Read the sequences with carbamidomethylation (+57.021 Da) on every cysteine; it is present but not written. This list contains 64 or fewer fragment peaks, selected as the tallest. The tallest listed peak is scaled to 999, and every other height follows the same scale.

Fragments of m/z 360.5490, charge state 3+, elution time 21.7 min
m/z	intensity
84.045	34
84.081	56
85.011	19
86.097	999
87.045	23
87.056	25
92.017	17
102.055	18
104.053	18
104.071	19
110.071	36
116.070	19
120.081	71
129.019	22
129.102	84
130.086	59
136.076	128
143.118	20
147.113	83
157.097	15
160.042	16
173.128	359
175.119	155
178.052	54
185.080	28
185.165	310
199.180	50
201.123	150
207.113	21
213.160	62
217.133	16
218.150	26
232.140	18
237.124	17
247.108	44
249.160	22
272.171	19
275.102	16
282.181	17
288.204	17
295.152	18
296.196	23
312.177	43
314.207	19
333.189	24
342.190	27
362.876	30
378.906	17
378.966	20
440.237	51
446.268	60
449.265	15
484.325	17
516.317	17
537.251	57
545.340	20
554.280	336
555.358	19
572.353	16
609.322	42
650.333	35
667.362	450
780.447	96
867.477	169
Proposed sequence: VISLINQHR [secure, 99%]
Mods: none; Calculated monoisotopic mass: 1078.6247 Da; Matched intensity: 72%; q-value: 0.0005; Order taken from the database: V1-I2
Labelled peaks:
mz,ion
84.045,Imm-Q-NH3
86.097,Imm-L/I
87.056,Imm-N
110.071,Imm-H
173.128,internal-IS-CO
175.119,y1
185.165,a2
201.123,internal-IS
213.160,b2
282.181,b3-H2O
295.152,y2-NH3
296.196,internal-ISL-H2O
312.177,y2
314.207,internal-ISL
440.237,y3
537.251,y4-NH3
554.280,y4
650.333,y5-NH3
667.362,y5
780.447,y6
867.477,y7

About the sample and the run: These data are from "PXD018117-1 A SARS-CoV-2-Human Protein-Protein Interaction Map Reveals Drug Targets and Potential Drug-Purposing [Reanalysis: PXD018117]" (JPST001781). Peptides were produced with trypsin as the protease. Instrument for these spectra: Q Exactive Plus.